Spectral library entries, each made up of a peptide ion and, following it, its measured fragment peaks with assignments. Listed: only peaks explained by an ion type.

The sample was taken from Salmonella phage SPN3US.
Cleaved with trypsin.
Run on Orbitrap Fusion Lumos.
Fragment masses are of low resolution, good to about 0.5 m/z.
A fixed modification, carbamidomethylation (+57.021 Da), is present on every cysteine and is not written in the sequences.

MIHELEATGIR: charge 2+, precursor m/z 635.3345
110.2, Intensität 33 immonium H
175.2, Intensität 13 y1
217.2, Intensität 29 a2
245.2, Intensität 6 b2
345.3, Intensität 4 y3
364.3, Intensität 10 b3-H2O
380.3, Intensität 7 y7 2+
382.2, Intensität 32 b3
383.2, Intensität 4 b3 isotope
446.3, Intensität 5 y4
483.3, Intensität 4 a4
504.4, Intensität 8 y9-H2O 2+
511.3, Intensität 14 b4
513.3, Intensität 100 y9 2+
517.3, Intensität 17 y5
518.3, Intensität 3 y5 isotope
569.8, Intensität 8 y10 2+
624.4, Intensität 4 b5
626.5, Intensität 7 precursor-H2O 2+
646.4, Intensität 24 y6
759.5, Intensität 56 y7
760.4, Intensität 6 y7 isotope
870.5, Intensität 6 y8-H2O
888.5, Intensität 58 y8
889.5, Intensität 8 y8 isotope
1025.5, Intensität 23 y9
1026.5, Intensität 6 y9 isotope
Confidence: 99%

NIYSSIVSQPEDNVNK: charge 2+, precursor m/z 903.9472
136.1, Intensität 18 immonium Y
147.2, Intensität 4 y1
200.1, Intensität 100 a2
228.2, Intensität 59 b2
261.1, Intensität 17 y2
342.2, Intensität 6 y3-H2O
360.2, Intensität 6 y3
373.2, Intensität 5 b3-H2O
391.2, Intensität 31 b3
456.2, Intensität 13 y4-H2O
460.3, Intensität 5 b4-H2O
474.3, Intensität 20 y4
478.2, Intensität 9 b4
547.3, Intensität 15 b5-H2O
565.3, Intensität 5 b5
589.4, Intensität 14 y5
650.3, Intensität 4 a6
660.3, Intensität 14 b6-H2O
777.4, Intensität 5 b7
797.4, Intensität 7 y7-H2O
798.4, Intensität 13 y7-NH3
815.4, Intensität 89 y7
816.3, Intensität 12 y7 isotope
925.4, Intensität 5 y8-H2O
926.4, Intensität 13 y8-NH3
943.4, Intensität 5 y8
1030.5, Intensität 41 y9
1031.4, Intensität 6 y9 isotope
1129.5, Intensität 26 y10
1130.4, Intensität 5 y10 isotope
Confidence: 99%

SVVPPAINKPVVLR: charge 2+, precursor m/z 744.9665
159.1, Intensität 9 a2
169.2, Intensität 6 b2-H2O
175.2, Intensität 6 y1
187.1, Intensität 15 b2
286.3, Intensität 4 b3
370.2, Intensität 4 y3-NH3
554.1, Intensität 18 y10 2+
583.5, Intensität 6 y5
602.7, Intensität 100 y11 2+
646.3, Intensität 4 b7-H2O
664.4, Intensität 4 b7
778.3, Intensität 3 b8
825.5, Intensität 5 y7
938.7, Intensität 3 y8
1106.7, Intensität 7 y10
1203.7, Intensität 7 y11
Confidence: 99%

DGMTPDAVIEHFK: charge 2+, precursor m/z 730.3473
104.1, Intensität 78 immonium M
110.2, Intensität 25 immonium H
120.1, Intensität 33 immonium F
129.1, Intensität 49 y1-H2O
147.2, Intensität 36 y1
276.2, Intensität 33 a3 or y2-H2O
294.3, Intensität 25 y2
304.2, Intensität 75 b3
387.2, Intensität 40 b4-H2O
405.2, Intensität 43 b4
431.3, Intensität 46 y3
528.7, Intensität 100 y9 2+
543.3, Intensität 38 y4-NH3
560.3, Intensität 31 y4
673.5, Intensität 41 y5
772.5, Intensität 26 y6
843.5, Intensität 30 y7
900.5, Intensität 27 b9
1055.6, Intensität 59 y9
Confidence: 99%

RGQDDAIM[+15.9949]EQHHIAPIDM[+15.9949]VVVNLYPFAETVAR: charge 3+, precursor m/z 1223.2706
110.2, Intensität 73 immonium H
327.1, Intensität 20 y3-H2O
446.3, Intensität 28 y4
457.3, Intensität 52 b4
555.3, Intensität 21 b5-NH3
557.3, Intensität 19 y5-H2O
572.2, Intensität 96 b5
573.4, Intensität 24 b5 isotope
643.4, Intensität 21 b6
649.3, Intensität 27 b11 2+
717.7, Intensität 40 b12 2+
728.4, Intensität 38 a7
756.4, Intensität 31 b7
757.5, Intensität 19 b7 isotope
774.4, Intensität 78 b13 2+
809.8, Intensität 52 b14 2+
890.4, Intensität 100 y8
891.5, Intensität 69 y8 isotope
1032.4, Intensität 36 b9
1046.1, Intensität 36 b18 2+
1053.5, Intensität 35 y9
1166.5, Intensität 23 y10
1280.6, Intensität 20 y11
1379.7, Intensität 18 y12
Confidence: 99%

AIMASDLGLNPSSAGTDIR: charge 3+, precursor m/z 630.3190
104.2, Intensität 11 immonium M
157.2, Intensität 83 a2
175.2, Intensität 15 y1
185.2, Intensität 50 b2
271.3, Intensität 15 y2-NH3
288.3, Intensität 79 y2
316.3, Intensität 20 b3
359.2, Intensität 6 a4
387.3, Intensität 18 b4
403.4, Intensität 6 y3
443.3, Intensität 7 y9-H2O 2+
452.4, Intensität 36 y9 2+
486.3, Intensität 9 y4-H2O
500.3, Intensität 8 y10-H2O 2+
504.4, Intensität 6 y4
509.4, Intensität 6 y10 2+
561.3, Intensität 38 y5
571.3, Intensität 7 b6-H2O
589.4, Intensität 9 b6
632.4, Intensität 26 y6
719.4, Intensität 63 y7
720.4, Intensität 8 y7 isotope
741.4, Intensität 9 b8-H2O
759.4, Intensität 13 b8
806.5, Intensität 29 y8
885.5, Intensität 13 y9-H2O
903.5, Intensität 100 y9
904.5, Intensität 13 y9 isotope
1017.5, Intensität 20 y10
Confidence: 99%